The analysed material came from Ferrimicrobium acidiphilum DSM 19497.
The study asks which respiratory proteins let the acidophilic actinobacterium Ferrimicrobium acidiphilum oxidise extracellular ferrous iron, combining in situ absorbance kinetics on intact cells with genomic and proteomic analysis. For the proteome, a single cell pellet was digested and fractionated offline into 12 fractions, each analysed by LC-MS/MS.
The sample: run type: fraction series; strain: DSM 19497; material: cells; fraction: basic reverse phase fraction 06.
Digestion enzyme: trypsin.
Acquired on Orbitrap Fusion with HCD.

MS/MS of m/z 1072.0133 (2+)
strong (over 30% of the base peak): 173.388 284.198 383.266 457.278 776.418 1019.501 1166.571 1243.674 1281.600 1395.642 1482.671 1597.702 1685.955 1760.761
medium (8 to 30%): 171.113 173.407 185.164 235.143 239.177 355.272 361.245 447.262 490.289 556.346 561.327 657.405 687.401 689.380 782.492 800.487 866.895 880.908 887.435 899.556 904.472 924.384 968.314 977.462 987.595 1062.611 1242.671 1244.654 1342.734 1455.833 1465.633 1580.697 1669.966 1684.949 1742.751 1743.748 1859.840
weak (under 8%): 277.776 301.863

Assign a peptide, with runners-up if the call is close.
VAIVYDSNDFDQSQAETLK
Estimated confidence: 0.99

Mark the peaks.
* 361.245 = y_3
* 490.289 = y_4
* 561.327 = y_5
* 689.380 = y_6
* 776.418 = y_7
* 904.472 = y_8
* 1019.501 = y_9
* 1166.571 = y_10
* 1281.600 = y_11
* 1395.642 = y_12
* 1482.671 = y_13
* 1597.702 = y_14
* 1760.761 = y_15
* 1859.840 = y_16
* 171.113 = b_2
* 284.198 = b_3
* 383.266 = b_4
* 977.462 = b_9
* 1465.633 = y_13-NH3
* 1742.751 = y_15-H2O
* 1743.748 = y_15-NH3
* 355.272 = a_4
* 447.262 = AIVY internal

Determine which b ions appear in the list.
b2, b3, b4 and b9.

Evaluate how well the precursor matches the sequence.
+0.2 ppm, based on a calculated m/z of 1072.0131.

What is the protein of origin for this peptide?
Leucine-specific-binding protein (livK, A0A0D8FQH3), residues 188 to 206.